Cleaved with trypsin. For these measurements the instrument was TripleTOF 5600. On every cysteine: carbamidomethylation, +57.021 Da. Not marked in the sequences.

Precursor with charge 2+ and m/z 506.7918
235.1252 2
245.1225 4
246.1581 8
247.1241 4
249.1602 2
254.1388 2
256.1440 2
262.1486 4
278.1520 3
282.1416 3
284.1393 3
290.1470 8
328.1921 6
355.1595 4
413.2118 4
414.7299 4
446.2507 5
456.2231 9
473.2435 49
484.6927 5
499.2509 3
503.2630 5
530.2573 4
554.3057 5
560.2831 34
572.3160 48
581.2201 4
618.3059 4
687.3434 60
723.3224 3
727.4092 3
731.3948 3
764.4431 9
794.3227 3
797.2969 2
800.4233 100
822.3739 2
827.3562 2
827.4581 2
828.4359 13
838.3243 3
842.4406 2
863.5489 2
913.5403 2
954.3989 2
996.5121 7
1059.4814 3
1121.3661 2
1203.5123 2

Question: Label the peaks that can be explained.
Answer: y2-NH3 = 245.1225, y2 = 262.1486, y5-NH3++ = 278.1520, y4-NH3 = 456.2231, y4 = 473.2435, y5-H2O = 554.3057, y5 = 572.3160, y6 = 687.3434, y7 = 800.4233

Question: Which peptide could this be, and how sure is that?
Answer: {"VLIDVPNSR": "very high, 99%"}

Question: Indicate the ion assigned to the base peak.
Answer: The peak at m/z 800.4233 is the ion y7, which here means the last 7 residues (IDVPNSR), charge 1+.

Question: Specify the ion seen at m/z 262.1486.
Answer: m/z 262.1486 is due to y2, that is, the last 2 residues (SR), charge 1+.